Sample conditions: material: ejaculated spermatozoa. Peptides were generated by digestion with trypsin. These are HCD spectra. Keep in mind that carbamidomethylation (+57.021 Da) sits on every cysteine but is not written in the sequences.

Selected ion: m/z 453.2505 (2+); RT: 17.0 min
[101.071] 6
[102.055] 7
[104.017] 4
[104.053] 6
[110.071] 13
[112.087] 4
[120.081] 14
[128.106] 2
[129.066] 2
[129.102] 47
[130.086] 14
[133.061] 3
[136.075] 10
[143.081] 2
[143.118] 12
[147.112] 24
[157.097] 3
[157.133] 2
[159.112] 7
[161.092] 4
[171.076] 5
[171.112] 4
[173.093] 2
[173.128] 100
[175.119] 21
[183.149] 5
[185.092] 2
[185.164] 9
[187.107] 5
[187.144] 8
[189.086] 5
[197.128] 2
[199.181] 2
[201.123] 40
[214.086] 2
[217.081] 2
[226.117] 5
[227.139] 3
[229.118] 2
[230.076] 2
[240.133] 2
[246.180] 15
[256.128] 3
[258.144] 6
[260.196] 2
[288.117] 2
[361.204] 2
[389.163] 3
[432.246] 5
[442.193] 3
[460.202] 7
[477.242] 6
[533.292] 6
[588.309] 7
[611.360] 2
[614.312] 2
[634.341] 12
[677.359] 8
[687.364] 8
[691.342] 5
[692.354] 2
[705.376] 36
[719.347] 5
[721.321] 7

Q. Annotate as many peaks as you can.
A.
147.112 y1 +K
246.180 y2 +V
361.204 y3 +D
432.246 y4 +A
533.292 y5 +T
634.341 y6 +T
705.376 y7 +A
201.123 b2 +SL
129.102 y1-H2O
130.086 y1-NH3
258.144 y5-H2O²⁺
687.364 y7-H2O
173.128 a2
173.093 int. AT
288.117 int. TAD
389.163 int. TTAD

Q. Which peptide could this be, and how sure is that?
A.
* SLATTADVK [0.99]